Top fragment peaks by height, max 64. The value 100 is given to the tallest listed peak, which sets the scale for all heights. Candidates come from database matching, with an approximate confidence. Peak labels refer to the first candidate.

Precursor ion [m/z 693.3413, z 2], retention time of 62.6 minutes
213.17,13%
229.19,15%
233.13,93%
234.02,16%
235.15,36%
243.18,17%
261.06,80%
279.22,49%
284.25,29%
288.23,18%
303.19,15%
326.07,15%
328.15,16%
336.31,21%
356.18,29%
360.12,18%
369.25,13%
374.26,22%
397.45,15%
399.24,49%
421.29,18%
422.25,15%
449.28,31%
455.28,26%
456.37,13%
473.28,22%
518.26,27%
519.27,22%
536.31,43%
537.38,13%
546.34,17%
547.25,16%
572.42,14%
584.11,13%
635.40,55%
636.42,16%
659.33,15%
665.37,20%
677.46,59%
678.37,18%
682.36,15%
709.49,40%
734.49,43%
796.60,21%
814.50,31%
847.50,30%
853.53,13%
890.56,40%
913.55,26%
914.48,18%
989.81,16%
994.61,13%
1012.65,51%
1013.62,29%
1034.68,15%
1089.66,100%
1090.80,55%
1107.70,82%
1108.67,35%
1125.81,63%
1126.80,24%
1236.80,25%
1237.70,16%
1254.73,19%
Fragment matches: 233.13 (a2+), 243.18 (b2-H2O+), 261.06 (b2+), 279.22 (y2+), 356.18 (b3-H2O+), 374.26 (b3+), 455.28 (b4-H2O+), 473.28 (b4+), 572.42 (b5+), 677.46 (y6+), 678.37 (y6+ M+1), 709.49 (b6+), 814.50 (y7+), 913.55 (y8+), 914.48 (y8+ M+1), 994.61 (y9-H2O+), 1012.65 (y9+), 1013.62 (y9+ M+1), 1089.66 (b10-H2O+), 1090.80 (b10-H2O+ M+1), 1107.70 (b10+), 1108.67 (b10+ M+1), 1125.81 (y10+), 1126.80 (y10+ M+1), 1254.73 (b11+)
Candidate peptides:
- EMIVVHPDADFL (confidence 0.99)
Modifications: none; Molecular formula: C63H96N14O19S; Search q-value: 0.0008; Cleavage: one end was not made by the enzyme; Order taken from the database: E1-M2, P7-D10

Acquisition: The sample comes from Arabidopsis thaliana. The sample: genotype: DCS4 overexpression (Flag tag); treatment: immunoprecipitation bait DCS4 (Flag tag). The proteins underwent trypsin digestion. Tandem mass spectra were obtained on Orbitrap Fusion by means of HCD fragmentation. Fragments were measured at unit resolution, so match them within 0.5 m/z.